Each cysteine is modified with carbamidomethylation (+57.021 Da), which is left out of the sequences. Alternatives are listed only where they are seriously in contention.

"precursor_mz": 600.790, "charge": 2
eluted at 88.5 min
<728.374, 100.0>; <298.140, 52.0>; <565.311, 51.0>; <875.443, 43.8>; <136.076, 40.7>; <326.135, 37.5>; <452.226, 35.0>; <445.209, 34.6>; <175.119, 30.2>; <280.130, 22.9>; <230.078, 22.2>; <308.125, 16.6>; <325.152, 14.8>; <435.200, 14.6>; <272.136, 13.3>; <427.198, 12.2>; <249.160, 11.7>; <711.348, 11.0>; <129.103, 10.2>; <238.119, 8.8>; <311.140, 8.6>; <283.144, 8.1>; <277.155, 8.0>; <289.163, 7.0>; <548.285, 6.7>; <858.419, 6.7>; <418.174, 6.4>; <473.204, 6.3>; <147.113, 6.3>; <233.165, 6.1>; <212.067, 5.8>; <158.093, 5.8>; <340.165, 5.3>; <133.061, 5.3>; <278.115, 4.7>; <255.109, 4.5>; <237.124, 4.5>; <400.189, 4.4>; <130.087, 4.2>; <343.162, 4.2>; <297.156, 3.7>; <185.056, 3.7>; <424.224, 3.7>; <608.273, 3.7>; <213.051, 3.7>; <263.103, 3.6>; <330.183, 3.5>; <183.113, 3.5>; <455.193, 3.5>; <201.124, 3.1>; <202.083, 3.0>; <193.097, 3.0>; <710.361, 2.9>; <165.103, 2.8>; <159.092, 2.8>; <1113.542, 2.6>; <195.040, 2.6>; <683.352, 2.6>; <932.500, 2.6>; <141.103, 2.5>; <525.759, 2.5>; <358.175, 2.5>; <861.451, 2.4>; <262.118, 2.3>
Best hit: not identified

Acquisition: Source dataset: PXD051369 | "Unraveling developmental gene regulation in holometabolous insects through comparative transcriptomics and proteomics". Sample species: Bombyx mori. Conditions of this sample: material: whole animal; time: pupa, day 3 post-pupation; stage: pupa. Enzyme used for proteolysis: trypsin. Data were collected with HCD fragmentation on Orbitrap Exploris 480.